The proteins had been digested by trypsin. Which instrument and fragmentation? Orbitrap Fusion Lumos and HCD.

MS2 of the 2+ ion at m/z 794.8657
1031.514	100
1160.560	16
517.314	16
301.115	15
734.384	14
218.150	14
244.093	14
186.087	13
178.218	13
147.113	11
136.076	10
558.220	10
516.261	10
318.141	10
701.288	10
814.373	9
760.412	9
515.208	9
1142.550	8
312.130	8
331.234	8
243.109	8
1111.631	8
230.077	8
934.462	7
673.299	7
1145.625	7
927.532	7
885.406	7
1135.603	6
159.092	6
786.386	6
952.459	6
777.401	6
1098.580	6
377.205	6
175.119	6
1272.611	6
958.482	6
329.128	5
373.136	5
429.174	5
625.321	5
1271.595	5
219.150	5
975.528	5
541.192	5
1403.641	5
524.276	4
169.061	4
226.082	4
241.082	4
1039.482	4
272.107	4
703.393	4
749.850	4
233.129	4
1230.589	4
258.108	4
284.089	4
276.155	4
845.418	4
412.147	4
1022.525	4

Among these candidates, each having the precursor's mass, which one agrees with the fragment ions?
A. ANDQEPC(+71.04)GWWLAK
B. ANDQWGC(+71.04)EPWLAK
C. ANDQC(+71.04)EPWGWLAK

Selected: A, ANDQEPC(+71.04)GWWLAK.

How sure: probable
What each peak is: 147.113 y1+, 218.150 y2+, 331.234 y3+, 517.314 y4+, 703.393 y5+, 760.412 y6+, 934.462 y7+, 1031.514 y8+, 516.261 y8++, 1160.560 y9+, 1403.641 y11+, 186.087 b2+, 301.115 b3+, 429.174 b4+, 558.220 b5+, 1142.550 y9-H2O+, 1271.595 y10-NH3+, 169.061 b2-NH3+, 284.089 b3-NH3+, 412.147 b4-NH3+, 541.192 b5-NH3+, 230.077 int ND, 244.093 int DQ, 258.108 int QE, 272.107 int PC(+71.04), 329.128 int PC(+71.04)G, 373.136 int DQE, 515.208 int PC(+71.04)GW, 701.288 int PC(+71.04)GWW, 814.373 int PC(+71.04)GWWL, 159.092 immonium W